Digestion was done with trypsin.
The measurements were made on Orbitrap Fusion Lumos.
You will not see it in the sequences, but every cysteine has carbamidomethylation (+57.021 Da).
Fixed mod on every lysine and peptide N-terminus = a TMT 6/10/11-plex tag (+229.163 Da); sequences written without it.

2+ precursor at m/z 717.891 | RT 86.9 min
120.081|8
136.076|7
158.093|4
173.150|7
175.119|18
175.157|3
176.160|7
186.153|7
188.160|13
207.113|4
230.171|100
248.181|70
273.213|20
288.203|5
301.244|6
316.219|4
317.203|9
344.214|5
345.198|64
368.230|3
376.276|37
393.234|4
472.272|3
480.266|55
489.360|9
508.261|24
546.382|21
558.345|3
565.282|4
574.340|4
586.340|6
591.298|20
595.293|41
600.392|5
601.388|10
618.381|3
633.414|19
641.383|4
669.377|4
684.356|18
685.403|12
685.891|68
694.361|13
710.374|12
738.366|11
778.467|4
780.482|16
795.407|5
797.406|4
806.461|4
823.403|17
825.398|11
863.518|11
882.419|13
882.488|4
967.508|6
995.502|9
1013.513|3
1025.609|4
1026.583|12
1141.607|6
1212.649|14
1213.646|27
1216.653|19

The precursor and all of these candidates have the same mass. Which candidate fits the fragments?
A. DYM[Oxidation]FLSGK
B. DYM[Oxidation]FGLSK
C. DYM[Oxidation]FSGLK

DYM[Oxidation]FSGLK, choice C. Matching the b and y ions to the spectrum gives 5 for A, 5 for B and 7 for C.

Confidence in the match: very high
Identified fragments:
120.081 → F immonium
136.076 → Y immonium
230.171 → whole tag
317.203 → a1
345.198 → b1
376.276 → y1
480.266 → a2
489.360 → y2
508.261 → b2
546.382 → y3
591.298 → b3-CH4SO
633.414 → y4
685.891 → precursor-CH4SO 2+
738.366 → b4-CH4SO
780.482 → y5
825.398 → b5-CH4SO
863.518 → y6-CH4SO
882.419 → b6-CH4SO
995.502 → b7-CH4SO
1026.583 → y7-CH4SO